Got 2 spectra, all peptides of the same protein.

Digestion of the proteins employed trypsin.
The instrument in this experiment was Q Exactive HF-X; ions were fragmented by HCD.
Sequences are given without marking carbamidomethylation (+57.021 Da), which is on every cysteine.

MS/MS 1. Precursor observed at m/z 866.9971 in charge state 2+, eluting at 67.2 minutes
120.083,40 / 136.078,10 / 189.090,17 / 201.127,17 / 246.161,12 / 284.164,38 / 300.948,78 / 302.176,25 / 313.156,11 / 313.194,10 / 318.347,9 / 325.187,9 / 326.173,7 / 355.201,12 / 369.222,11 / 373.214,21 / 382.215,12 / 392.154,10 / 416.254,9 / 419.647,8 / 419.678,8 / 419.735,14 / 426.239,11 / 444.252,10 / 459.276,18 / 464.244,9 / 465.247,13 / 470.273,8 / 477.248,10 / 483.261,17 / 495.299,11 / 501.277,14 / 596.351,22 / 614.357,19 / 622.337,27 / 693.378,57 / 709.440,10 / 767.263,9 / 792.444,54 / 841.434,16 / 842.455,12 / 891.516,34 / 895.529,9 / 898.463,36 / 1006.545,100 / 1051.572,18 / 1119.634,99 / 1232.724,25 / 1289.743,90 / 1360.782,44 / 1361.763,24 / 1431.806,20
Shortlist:
#1 TSLAAGLLDVVAYNVAR (confidence 0.99)
Labelled peaks: 136.078: imm Y | 189.090: b2 | 201.127: int(SL) | 246.161: y2 | 284.164: b3-H2O | 302.176: b3 | 313.194: int(LAAG) | 355.201: b4-H2O | 373.214: b4 | 416.254: a5 | 426.239: b5-H2O | 444.252: b5 | 459.276: y4 | 483.261: b6-H2O | 501.277: b6 | 596.351: b7-H2O | 614.357: b7 | 622.337: y5 | 693.378: y6 | 709.440: b8-H2O | 792.444: y7 | 891.516: y8 | 1006.545: y9 | 1119.634: y10 | 1232.724: y11 | 1289.743: y12 | 1360.782: y13 | 1431.806: y14

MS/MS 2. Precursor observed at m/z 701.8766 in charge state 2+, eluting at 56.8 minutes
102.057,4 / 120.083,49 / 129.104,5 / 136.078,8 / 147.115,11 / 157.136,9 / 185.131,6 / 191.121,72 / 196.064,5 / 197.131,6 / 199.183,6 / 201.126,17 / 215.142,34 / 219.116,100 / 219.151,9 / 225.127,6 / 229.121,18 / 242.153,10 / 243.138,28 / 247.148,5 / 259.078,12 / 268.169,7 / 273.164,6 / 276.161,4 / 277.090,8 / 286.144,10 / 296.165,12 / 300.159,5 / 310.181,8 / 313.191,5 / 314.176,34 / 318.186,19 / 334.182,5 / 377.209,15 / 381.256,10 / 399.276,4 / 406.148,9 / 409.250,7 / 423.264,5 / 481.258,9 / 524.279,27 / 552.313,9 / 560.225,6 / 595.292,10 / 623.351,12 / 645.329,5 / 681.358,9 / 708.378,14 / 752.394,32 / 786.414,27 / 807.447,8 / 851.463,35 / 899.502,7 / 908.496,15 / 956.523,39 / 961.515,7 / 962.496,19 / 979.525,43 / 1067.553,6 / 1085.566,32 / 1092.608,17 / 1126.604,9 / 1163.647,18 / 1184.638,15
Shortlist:
#1 AFVEGIYVFTEK (confidence 0.99)
Labelled peaks: 102.057: imm E | 120.083: imm F | 129.104: y1-H2O | 136.078: imm Y | 147.115: y1 | 191.121: a2 | 201.126: int(VE-CO) | 219.116: b2 | 219.151: int(FV-CO) | 229.121: int(VE) | 247.148: int(FV) | 276.161: y2 | 286.144: int(VEG) | 300.159: int(EGI) | 318.186: b3 | 334.182: int(GIY) | 377.209: y3 | 524.279: y4 | 623.351: y5 | 786.414: y6 | 899.502: y7 | 956.523: y8 | 1067.553: y9-H2O | 1085.566: y9 | 1184.638: y10

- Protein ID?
  Phenylalanine--tRNA ligase beta subunit (pheT, A0A1D2L887, Brochothrix thermosphacta).

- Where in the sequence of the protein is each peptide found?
  AFVEGIYVFTEK (136-147), TSLAAGLLDVVAYNVAR (556-572).

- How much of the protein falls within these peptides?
  29 out of 802 residues (4%).